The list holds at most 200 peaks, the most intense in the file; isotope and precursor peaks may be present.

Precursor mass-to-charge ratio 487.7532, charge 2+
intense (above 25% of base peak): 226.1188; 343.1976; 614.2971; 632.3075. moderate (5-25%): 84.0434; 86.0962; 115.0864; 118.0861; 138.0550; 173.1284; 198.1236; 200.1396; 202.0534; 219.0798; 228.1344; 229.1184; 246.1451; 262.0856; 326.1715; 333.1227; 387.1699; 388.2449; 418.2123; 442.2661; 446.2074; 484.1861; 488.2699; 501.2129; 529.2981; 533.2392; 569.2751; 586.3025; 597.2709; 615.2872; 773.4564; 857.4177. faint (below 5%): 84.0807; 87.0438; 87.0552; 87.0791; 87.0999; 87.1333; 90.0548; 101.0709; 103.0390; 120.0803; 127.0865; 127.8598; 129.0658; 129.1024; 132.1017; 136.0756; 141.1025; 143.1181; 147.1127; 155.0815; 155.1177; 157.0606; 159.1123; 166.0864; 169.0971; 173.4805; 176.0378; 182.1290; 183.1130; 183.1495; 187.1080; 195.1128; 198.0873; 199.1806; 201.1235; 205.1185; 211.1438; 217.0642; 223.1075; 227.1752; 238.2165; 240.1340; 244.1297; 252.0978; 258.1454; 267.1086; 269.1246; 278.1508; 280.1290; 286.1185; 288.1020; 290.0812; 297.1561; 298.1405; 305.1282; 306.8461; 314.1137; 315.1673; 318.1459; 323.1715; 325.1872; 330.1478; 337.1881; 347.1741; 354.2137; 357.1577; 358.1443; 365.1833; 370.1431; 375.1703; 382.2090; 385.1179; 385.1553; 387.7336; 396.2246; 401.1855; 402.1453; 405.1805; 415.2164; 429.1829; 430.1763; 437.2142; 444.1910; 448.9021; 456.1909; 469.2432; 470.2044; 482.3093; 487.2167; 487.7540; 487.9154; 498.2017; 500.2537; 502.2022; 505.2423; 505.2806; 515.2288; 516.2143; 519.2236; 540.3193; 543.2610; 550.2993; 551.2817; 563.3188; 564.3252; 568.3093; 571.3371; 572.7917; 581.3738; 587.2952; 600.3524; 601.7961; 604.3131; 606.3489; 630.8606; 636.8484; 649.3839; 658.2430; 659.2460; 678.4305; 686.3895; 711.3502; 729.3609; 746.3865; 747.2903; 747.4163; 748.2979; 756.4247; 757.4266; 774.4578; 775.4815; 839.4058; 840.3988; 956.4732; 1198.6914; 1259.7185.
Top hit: AM(+15.99)NISVPQV (prob. 0.99)
Elemental formula: C41H71N11O14S
Theoretical neutral mass: 973.4903 Da
Error: +1.6 ppm
Intensity explained: 66%
Source protein: Serine/threonine-protein kinase SIK3 (SIK3, Q9Y2K2)
Position in protein: 420-428
Organism: Homo sapiens
Observed mass: 973.492 Da
Residues the ladder does not order: A1-M2
Fragment matches: 84.0434 imm Q-NH3, 86.0962 imm L/I, 87.0552 imm N, 101.0709 imm Q, 118.0861 y1, 155.0815 b2-CH4SO, 159.1123 internal SV-CO, 169.0971 internal SV-H2O, 173.1284 internal IS-CO, 183.1130 internal IS-H2O, 187.1080 internal SV, 198.1236 internal PQ-CO, 201.1235 internal IS, 219.0798 b2, 226.1188 internal PQ, 228.1344 y2-H2O, 229.1184 y2-NH3, 246.1451 y2, 262.0856 internal M(+15.99)N, 269.1246 b3-CH4SO, 297.1561 internal NIS-H2O, 305.1282 a3, 315.1673 internal NIS, 325.1872 y3-H2O, 326.1715 y3-NH3, 333.1227 b3, 343.1976 y3, 375.1703 internal M(+15.99)NI, 382.2090 b4-CH4SO, 418.2123 a4, 429.1829 b4-NH3, 442.2661 y4, 446.2074 b4, 469.2432 b5-CH4SO, 487.7540 parent^2, 505.2423 a5, 515.2288 b5-H2O, 516.2143 b5-NH3, 529.2981 y5, 533.2392 b5, 568.3093 b6-CH4SO, 604.3131 a6, 614.2971 b6-H2O, 632.3075 b6, 711.3502 b7-H2O, 729.3609 b7, 756.4247 y7, 757.4266 y7+i, 839.4058 b8-H2O, 840.3988 b8-NH3, 857.4177 b8

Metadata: Source organism: Homo sapiens. The sample: run type: fraction series; strain: SK-N-MC expressing HLA-A*02:01; material: cells; health: Ewing sarcoma; treatment: untreated; extract: HLA class I peptides (bb7.2 immunoprecipitation); fraction: 1. The analysis was done without digesting the sample with a protease. For these measurements the instrument was Orbitrap Fusion.